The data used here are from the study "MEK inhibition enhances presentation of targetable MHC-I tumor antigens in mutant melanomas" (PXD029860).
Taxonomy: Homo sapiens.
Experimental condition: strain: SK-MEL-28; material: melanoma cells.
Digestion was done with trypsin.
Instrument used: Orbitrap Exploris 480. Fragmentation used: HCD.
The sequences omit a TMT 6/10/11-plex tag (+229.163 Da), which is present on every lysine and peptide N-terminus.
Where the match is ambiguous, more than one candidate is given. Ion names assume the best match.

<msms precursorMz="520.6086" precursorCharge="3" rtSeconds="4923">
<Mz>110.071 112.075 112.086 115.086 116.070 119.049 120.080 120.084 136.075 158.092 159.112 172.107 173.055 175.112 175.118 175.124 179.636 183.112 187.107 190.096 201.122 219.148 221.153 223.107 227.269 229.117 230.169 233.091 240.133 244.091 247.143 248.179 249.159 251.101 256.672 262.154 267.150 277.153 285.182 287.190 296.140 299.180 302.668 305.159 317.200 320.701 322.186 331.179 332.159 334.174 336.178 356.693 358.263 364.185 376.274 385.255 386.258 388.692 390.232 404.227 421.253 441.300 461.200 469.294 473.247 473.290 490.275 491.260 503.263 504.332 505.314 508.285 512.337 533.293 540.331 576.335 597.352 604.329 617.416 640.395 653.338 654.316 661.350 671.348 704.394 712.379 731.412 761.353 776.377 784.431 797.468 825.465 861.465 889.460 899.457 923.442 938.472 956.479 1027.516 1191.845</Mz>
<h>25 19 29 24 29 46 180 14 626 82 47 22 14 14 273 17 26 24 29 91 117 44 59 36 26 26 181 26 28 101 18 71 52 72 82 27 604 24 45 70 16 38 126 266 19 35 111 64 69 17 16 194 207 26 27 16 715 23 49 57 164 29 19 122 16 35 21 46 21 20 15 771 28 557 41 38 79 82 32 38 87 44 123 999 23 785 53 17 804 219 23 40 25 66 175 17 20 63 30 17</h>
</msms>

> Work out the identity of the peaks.
175.118: y1+
322.186: y2+
421.253: y3+
508.285: y4+
671.348: y5+
336.178: y5++
784.431: y6+
899.457: y7+
956.479: y8+
1027.516: y9+
287.190: b1+
386.258: b2+
533.293: b3+
604.329: b4+
661.350: b5+
776.377: b6+
889.460: b7+
158.092: y1-NH3+
305.159: y2-NH3+
404.227: y3-NH3+
490.275: y4-H2O+
491.260: y4-NH3+
653.338: y5-H2O+
654.316: y5-NH3+
938.472: y8-H2O+
469.294: b3-CH4SO+
540.331: b4-CH4SO+
597.352: b5-CH4SO+
712.379: b6-CH4SO+
825.465: b7-CH4SO+
358.263: a2+
576.335: a4+
861.465: a7+
159.112: internal SV-CO
173.055: internal GD
187.107: internal SV
201.122: internal DI-CO
219.148: internal VF-CO
223.107: internal YS-CO
229.117: internal DI
233.091: internal YS-H2O
244.091: internal AGD
247.143: internal VF
249.159: internal IY-CO
251.101: internal YS
277.153: internal IY
334.174: internal SVF
364.185: internal IYS
112.086: immonium R-NH3
120.080: immonium F
136.075: immonium Y
230.169: whole tag

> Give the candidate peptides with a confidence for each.
GVM(ox)AGDIYSVFR
Certainty: secure
Other possibilities: -

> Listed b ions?
b1, b2, b3, b4, b5, b6 and b7.